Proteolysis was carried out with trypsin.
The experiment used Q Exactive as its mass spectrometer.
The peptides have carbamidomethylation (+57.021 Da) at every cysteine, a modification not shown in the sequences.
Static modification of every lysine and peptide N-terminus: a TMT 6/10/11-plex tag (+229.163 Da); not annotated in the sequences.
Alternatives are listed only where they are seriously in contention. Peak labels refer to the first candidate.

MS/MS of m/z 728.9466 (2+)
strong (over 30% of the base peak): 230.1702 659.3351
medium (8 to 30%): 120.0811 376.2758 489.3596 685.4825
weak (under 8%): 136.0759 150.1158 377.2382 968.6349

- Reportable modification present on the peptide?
  No, none.

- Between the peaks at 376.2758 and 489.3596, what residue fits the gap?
  A gap of 113.0838 fits leucine or isoleucine (L/I), residue mass 113.0841.

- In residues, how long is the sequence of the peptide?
  Residue count: 8.

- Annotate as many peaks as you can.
  230.1702: cleaved tag, 376.2758: y1+, 489.3596: y2+, 659.3351: b3+, 685.4825: y4+

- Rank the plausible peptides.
  WQDLPVLK
Confidence: 99%

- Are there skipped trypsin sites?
  None.

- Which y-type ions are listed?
  y1, y2 and y4.

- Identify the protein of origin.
  RNA helicase (ddx43, B8A609), residues 224 to 231.

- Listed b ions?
  b3.